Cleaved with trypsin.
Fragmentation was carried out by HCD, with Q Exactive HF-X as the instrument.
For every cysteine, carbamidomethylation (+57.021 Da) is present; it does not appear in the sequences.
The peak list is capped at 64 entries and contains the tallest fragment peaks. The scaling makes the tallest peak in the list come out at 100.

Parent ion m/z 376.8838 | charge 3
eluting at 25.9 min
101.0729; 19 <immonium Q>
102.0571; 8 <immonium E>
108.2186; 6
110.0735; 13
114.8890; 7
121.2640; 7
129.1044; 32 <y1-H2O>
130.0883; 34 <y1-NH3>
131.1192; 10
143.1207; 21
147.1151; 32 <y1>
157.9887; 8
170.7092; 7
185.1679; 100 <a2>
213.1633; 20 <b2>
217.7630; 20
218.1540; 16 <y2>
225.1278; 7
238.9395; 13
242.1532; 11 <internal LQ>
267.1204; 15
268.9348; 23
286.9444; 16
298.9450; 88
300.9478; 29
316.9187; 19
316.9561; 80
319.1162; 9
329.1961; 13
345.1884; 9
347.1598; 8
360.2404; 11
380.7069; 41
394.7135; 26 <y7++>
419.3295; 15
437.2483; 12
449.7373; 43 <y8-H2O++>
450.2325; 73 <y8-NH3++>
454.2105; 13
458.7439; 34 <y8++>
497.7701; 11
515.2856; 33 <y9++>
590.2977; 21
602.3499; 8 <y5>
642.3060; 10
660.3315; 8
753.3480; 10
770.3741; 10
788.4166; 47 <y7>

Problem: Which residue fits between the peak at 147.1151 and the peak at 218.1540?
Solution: The two peaks differ by 71.0389; this matches alanine (A), residue mass 71.0371.

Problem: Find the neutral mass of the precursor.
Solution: Applying (m/z − 1.00728) × 3 yields 1127.630 Da.

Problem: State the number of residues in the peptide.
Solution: Residue count: 10.

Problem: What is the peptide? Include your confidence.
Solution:
1) VLQGERPMAK | firm, 99%

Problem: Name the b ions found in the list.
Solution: b2.

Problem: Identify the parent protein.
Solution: Chaperone protein DnaK (dnaK, A0A1D2KP24, Brochothrix thermosphacta), residues 410 to 419.

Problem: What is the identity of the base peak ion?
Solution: Peak at m/z 185.1679, assigned a2: the first 2 residues (VL), charge 1+, minus CO.